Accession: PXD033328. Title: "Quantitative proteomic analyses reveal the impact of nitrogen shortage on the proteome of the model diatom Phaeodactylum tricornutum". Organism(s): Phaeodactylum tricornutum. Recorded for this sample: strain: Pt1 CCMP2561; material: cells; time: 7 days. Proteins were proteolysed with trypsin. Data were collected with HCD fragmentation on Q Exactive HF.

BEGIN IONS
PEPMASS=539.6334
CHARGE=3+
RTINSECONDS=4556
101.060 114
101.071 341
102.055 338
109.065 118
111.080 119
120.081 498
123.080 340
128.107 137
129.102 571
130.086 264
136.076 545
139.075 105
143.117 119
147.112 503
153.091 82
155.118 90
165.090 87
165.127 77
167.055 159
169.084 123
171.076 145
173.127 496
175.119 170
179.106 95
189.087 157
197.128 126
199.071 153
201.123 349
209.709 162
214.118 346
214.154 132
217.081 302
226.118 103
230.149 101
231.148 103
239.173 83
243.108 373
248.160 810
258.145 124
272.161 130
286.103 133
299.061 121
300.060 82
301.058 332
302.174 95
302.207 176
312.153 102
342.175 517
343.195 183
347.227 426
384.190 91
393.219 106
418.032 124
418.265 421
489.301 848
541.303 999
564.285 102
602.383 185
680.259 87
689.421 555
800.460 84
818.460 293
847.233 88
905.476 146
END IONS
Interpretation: VNQIGSISESIAAVTK [confident, 99%]
Mods: none
Molecular formula: C69H121N19O25
Calculated mass: 1615.8781 Da
Matched intensity: 47%
Source protein: phosphopyruvate hydratase (Q5WQL9)
Species: Phaeodactylum tricornutum
Order not fixed by the main ion series: V1-N2, I4-S8
Fragment ions:
* 101.071 = Q immonium
* 102.055 = E immonium
* 129.102 = y1-H2O
* 130.086 = y1-NH3
* 147.112 = y1
* 201.123 = y4-NH3(2+)
* 214.118 = b2
* 230.149 = y2-H2O
* 248.160 = y2
* 258.145 = internal IGS
* 272.161 = internal SIA
* 342.175 = b3
* 343.195 = internal SIAA
* 347.227 = y3
* 418.265 = y4
* 489.301 = y5
* 602.383 = y6
* 689.421 = y7
* 818.460 = y8